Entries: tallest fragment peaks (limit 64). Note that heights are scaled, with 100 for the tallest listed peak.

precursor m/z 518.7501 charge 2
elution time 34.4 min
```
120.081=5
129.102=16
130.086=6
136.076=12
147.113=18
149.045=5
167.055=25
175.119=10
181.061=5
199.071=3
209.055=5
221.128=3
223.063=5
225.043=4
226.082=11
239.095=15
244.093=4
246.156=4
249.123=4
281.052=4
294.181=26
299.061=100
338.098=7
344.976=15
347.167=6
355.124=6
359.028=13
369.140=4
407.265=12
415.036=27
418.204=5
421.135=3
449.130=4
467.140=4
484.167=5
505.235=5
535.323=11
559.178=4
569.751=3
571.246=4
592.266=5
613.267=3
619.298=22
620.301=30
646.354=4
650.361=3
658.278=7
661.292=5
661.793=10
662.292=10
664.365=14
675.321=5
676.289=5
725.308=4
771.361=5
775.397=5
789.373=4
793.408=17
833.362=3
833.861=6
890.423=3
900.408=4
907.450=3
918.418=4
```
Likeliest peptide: ENEEQLFK
Match confidence: near certain, 99%
Other possibilities: none
Error: -1.6 ppm
Order taken from the database: none
Peak annotations:
120.08	imm F
129.10	y1-H2O
130.09	y1-NH3
147.11	y1
226.08	b2-H2O
244.09	b2
294.18	y2
355.12	b3-H2O
407.27	y3
484.17	b4-H2O
535.32	y4
646.35	y5-H2O
664.37	y5
725.31	b6-H2O
775.40	y6-H2O
793.41	y6
890.42	y7-NH3
907.45	y7

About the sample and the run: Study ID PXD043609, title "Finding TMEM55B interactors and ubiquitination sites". Sample species: Homo sapiens. Adenovirus-expressed TMEM55B-WT-GFP or P66A-GFP in U2OS cells, ±300 µM NaAsO2 for 2 h; GFP-Trap immunoprecipitation, SDS-PAGE gel bands, TCEP/chloroacetamide, chymotrypsin digestion; nanoLC (Ultimate 3000) on Orbitrap Fusion Lumos; Mascot/Proteome Discoverer label-free AUC. The sample: strain: U2OS; material: cells; genotype: overexpression of TMEM55B-GFP; extract: GFP immunoprecipitation, gel bands. Note that the data were acquired on Orbitrap Fusion Lumos with HCD fragmentation.